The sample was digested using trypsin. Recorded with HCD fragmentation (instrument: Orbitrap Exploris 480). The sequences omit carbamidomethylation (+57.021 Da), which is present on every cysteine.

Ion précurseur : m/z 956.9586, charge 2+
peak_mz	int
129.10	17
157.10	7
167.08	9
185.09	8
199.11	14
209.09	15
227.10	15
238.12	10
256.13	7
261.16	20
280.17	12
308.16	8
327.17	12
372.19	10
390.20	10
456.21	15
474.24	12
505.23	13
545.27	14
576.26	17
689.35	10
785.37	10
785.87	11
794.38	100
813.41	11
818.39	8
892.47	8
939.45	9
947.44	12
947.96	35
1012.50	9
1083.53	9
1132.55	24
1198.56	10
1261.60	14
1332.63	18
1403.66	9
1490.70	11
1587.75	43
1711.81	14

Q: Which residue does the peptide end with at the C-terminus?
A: It is lysine (K).

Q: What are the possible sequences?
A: EPVPSAAEGKEELADENK - confident, 99%

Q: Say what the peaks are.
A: y15++ 794.38; y15 1587.75; parent-H2O++ 947.96; y10 1132.55; y2 261.16; y12 1332.63; y5 576.26; y1-H2O 129.10; b2 227.10; b2-H2O 209.09; PSAAE internal 456.21; y11 1261.60; a2 199.11; y4 505.23; PSAA internal 327.17; y15-H2O++ isotope 785.87; y14 1490.70; y6 689.35; y3 390.20; y3-H2O 372.19; y15-H2O++ 785.37; PSA-H2O internal 238.12; PS-H2O internal 167.08; y13 1403.66; b3-H2O 308.16; PS internal 185.09; y7 818.39; PSA internal 256.13; PS-CO internal 157.10